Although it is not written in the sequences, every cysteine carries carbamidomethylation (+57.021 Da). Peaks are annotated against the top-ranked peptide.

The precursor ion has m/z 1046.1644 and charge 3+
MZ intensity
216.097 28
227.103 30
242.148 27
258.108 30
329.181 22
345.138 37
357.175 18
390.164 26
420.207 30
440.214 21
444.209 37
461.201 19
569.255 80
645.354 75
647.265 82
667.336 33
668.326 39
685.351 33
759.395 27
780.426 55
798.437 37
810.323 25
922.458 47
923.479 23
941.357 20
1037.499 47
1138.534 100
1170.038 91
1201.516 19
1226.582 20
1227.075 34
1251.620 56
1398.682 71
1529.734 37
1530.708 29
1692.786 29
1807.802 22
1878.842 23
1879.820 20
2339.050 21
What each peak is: {"y4": 420.207, "y6 +PK": 645.354, "y7 +N": 759.395, "y8 +Y": 922.458, "y9 +D": 1037.499, "y10 +T": 1138.534, "y11 +I": 1251.620, "y12 +F": 1398.682, "y13 +M": 1529.734, "y14 +Y": 1692.786, "y15 +D": 1807.802, "y16 +A": 1878.842, "y20": 2339.050, "y20²⁺": 1170.038, "y21²⁺ +I": 1226.582, "b2 +QL": 242.148, "b3 +S": 329.181, "b6 +QEV": 685.351, "b7 +I": 798.437, "b4-NH3": 440.214, "b5-NH3": 569.255, "b6-H2O": 667.336, "b6-NH3": 668.326, "b7-H2O": 780.426, "int. SQ": 216.097, "int. PE": 227.103, "int. QE": 258.108, "int. SQE": 345.138, "int. QEV": 357.175, "int. PEY": 390.164, "int. SQEV": 444.209, "int. PEYA": 461.201, "int. PEYAAD": 647.265, "y21²⁺+i": 1227.075}
Candidate: QLSQEVIPEYAADYMFITDYNPKGESK, confident
Molecular formula: C141H210N32O47S | Calculated monoisotopic mass: 3135.4747 Da | Error: -1.1 ppm | Matched intensity: 91% | Bond coverage: 16 of 26 | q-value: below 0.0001 | Source protein: ABC transporter ferrioxamine binding lipoprotein (BATR1942_17840, A0ABM5M2Q3) | Protein positions: 239-265 | Taxon: Bacillus atrophaeus | Observed mass: 3135.471 Da | Order not fixed by the main ion series: Q1-L2, Q4-V6, P8-A11, P22-K23, G24-K27

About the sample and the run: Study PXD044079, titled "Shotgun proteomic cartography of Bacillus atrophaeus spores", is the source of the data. This one is from Bacillus atrophaeus ATCC 9372. Sample details: strain: ATCC 9372; material: spores; extract: SDS-PAGE single band, trypsin digest. Enzyme: trypsin. Data acquired on Q Exactive HF.